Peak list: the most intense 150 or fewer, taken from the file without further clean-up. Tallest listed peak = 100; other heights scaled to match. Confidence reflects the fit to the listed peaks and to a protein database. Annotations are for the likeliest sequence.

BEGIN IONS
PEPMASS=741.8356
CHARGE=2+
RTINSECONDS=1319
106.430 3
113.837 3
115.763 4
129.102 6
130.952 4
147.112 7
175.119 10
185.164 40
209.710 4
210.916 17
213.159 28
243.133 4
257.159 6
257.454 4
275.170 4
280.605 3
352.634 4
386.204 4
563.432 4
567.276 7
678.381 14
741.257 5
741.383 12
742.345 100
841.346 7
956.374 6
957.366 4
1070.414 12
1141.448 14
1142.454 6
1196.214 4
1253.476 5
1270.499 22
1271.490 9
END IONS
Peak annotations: 147.112 y1, 275.170 y2, 567.276 y4, 841.346 y6, 956.374 y7, 1070.414 y8, 1141.448 y9, 1270.499 y10, 213.159 b2, 129.102 y1-H2O, 257.159 y2-H2O, 386.204 y3-H2O, 1253.476 y10-NH3, 185.164 a2, 243.133 LE internal, 1142.454 y9+i
First choice: VLEANDC[Carbamidomethyl]NYEQK (probable)
Monoisotopic mass: 1481.6457 Da | Precursor mass error: +7.4 ppm | Matched intensity: 46% | Cleavages seen: 8 of 11

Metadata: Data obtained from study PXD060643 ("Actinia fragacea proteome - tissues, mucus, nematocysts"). Sample source (organism): Actinia fragacea. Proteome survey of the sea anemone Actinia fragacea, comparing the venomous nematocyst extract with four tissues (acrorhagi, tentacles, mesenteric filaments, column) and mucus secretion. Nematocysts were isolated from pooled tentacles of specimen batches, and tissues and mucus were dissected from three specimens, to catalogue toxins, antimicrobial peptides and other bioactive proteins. Sample conditions: material: nematocysts; extract: SDT buffer protein extract, trypsin digest. Protease used: trypsin. Acquisition was done on Q Exactive HF.